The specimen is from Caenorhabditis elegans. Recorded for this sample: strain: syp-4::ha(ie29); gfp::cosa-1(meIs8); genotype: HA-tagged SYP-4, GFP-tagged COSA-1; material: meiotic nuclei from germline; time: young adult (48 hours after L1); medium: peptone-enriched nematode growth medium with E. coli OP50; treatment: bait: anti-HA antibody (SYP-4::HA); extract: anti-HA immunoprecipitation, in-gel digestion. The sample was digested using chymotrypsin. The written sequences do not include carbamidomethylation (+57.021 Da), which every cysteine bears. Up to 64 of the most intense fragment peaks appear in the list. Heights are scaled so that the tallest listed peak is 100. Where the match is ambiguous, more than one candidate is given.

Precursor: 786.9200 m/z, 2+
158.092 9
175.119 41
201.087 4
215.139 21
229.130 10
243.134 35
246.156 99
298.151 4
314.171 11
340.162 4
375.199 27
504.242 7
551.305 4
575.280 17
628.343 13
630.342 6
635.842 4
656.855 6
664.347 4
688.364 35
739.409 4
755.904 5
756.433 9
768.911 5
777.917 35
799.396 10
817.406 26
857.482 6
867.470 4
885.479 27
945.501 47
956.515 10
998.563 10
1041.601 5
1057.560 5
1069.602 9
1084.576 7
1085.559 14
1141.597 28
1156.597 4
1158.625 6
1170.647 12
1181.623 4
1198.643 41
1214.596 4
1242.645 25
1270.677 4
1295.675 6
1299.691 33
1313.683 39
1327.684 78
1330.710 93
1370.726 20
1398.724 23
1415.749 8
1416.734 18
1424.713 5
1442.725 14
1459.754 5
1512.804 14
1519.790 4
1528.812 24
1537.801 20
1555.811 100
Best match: LEATGRKEIAEEAR
Assignment confidence: confident, 99%
Other possibilities: nothing close
Mods: none
Monoisotopic mass: 1571.8267 Da
Error: -0.8 ppm
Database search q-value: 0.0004
Peptide ends: one end was not made by the enzyme
Residues the ladder does not order: none
Peak annotations:
158.092,y1-NH3
175.119,y1
201.087,int EA
215.139,a2
229.130,y2-NH3
243.134,b2
246.156,y2
314.171,b3
375.199,y3
504.242,y4
551.305,y9²⁺
575.280,y5
628.343,b6
630.342,y11²⁺
656.855,y12-H2O²⁺
664.347,b12²⁺
688.364,y6
739.409,b7-NH3
756.433,b7
777.917,precursor-H2O²⁺
799.396,y7-H2O
817.406,y7
857.482,a8
867.470,b8-H2O
885.479,b8
945.501,y8
998.563,b9
1041.601,a10
1069.602,b10
1084.576,y9-NH3
1141.597,y10-NH3
1158.625,y10
1170.647,a11
1181.623,b11-NH3
1198.643,b11
1242.645,y11-NH3
1299.691,a12
1313.683,y12-NH3
1327.684,b12
1330.710,y12
1370.726,a13
1398.724,b13
1442.725,y13-NH3
1459.754,y13